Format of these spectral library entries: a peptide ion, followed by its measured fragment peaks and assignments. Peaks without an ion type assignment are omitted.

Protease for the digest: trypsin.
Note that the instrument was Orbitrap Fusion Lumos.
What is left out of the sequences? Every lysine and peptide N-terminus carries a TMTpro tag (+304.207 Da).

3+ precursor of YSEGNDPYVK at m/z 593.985
233.128;271 <int. PY-CO>
261.123;152 <int. PY>
305.215;111 <cleaved tag>
376.150;25 <int. DPY>
405.756;80 <y4 2+>
440.285;81 <a1>
451.321;1000 <y1>
468.279;314 <b1>
537.301;81 <b2-H2O>
550.389;822 <y2>
555.311;231 <b2>
656.360;60 <a3>
666.347;40 <b3-H2O>
684.352;239 <b3>
713.452;276 <y3>
723.367;32 <b4-H2O>
741.375;191 <b4>
810.506;191 <y4>
827.421;46 <a5>
837.404;39 <b5-H2O>
855.416;183 <b5>
952.437;97 <b6-H2O>
953.420;138 <b6-NH3>
970.445;629 <b6>
Match confidence: almost certain, 99%

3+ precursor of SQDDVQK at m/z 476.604
226.163;35 <y1 2+>
231.060;33 <int. DD>
281.679;102 <y2-NH3 2+>
305.214;142 <cleaved tag>
392.246;240 <b1>
451.320;565 <y1>
492.310;29 <a2>
502.295;30 <b2-H2O>
520.305;188 <b2>
561.369;63 <y2-H2O>
562.352;314 <y2-NH3>
579.378;406 <y2>
618.305;81 <b3-NH3>
635.333;207 <b3>
678.447;26 <y3>
732.347;25 <b4-H2O>
733.333;35 <b4-NH3>
750.359;1000 <b4>
821.428;21 <a5>
849.429;56 <b5>
Match confidence: almost certain, 99%